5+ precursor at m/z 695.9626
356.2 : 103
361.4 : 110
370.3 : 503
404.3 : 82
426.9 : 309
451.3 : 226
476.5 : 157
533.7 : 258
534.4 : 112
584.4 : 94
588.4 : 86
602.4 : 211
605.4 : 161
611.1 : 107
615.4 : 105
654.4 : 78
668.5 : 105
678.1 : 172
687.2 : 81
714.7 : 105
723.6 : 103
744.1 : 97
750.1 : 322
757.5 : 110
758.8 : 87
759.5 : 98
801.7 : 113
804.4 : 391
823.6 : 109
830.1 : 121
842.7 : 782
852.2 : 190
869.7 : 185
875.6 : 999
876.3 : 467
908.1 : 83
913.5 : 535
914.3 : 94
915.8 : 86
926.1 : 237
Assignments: 451.3 y1 +K[TMTpro], 588.4 y2 +H, 915.8 y12++, 611.1 y12+++, 654.4 y13+++ +E, 804.4 y17+++, 842.7 y18+++ +D, 875.6 y19+++ +V, 913.5 y20+++ +I, 404.3 b1 +[TMTpro]-V, 602.4 b3 +PT, 370.3 b4++ +H, 426.9 b5++ +I, 476.5 b6++ +V, 533.7 b7++ +D, 615.4 b8++ +Y, 758.8 b11++ +SEA, 823.6 b12++ +E, 852.2 b5 or y11++
Best match: [TMTpro]-VPTHIVDYSEAEQTDEELREEIHK[TMTpro] - firm
PTMs: a TMTpro tag on the N-terminus and a TMTpro tag on K24
Molecular formula: C139[13C]14H241N35[15N]4O52
Monoisotopic mass: 3474.7764 Da
Mass error: +0.1 ppm
Matched intensity: 63%
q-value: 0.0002
Organism: Homo sapiens
Neutral mass: 3474.777 Da

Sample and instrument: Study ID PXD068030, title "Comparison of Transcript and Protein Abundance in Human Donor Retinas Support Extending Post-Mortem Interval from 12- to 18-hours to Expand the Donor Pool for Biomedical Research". The sample derives from Homo sapiens. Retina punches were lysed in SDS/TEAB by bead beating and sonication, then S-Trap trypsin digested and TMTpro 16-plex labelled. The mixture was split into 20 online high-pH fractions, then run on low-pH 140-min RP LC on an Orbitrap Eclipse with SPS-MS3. Recorded for this sample: material: retina (macular punch inferior to fovea); mixed in multiplex: post-mortem interval 12 h and 18 h, 7 donors; fraction: high pH fraction 21% acetonitrile. The proteins underwent trypsin digestion. Instrument: Orbitrap Eclipse, CID. Fragments were measured at unit resolution, so match them within 0.5 m/z.